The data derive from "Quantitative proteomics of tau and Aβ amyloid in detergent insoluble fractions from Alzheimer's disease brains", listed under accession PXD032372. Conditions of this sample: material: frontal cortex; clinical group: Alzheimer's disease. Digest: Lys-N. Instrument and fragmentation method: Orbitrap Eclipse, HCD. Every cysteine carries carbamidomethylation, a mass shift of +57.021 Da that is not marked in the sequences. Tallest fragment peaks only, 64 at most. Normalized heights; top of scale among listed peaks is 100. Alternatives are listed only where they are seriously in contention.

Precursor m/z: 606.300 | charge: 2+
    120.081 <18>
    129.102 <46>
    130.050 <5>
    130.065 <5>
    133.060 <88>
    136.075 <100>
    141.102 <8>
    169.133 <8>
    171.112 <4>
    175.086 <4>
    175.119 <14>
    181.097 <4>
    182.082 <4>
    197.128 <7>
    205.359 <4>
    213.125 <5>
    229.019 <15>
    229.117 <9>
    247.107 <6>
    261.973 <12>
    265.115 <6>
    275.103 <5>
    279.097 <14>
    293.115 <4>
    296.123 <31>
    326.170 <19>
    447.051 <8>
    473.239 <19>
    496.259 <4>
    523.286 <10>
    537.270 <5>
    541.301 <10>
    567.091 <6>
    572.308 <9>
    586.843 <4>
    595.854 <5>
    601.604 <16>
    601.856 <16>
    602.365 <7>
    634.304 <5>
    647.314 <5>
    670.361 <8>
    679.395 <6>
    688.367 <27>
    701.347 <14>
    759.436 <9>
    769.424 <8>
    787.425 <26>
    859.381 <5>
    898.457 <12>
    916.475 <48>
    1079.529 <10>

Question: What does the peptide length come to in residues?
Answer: Peptide length = 10 residues.

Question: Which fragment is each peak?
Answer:
133.060  y_1
296.123  y_2
541.301  b_5
688.367  b_6
787.425  b_7
916.475  b_8
1079.529  b_9
279.097  y_2-NH3
523.286  b_5-H2O
670.361  b_6-H2O
769.424  b_7-H2O
898.457  b_8-H2O
759.436  a_7
169.133  internal PV-CO
197.128  internal PV
229.117  internal VE
275.103  internal EY-H2O
293.115  internal EY
326.170  internal PVE
473.239  internal PVEF
572.308  internal PVEFV
701.347  internal PVEFVE
120.081  immonium F
136.075  immonium Y

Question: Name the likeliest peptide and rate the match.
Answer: KSPVEFVEYN, 0.99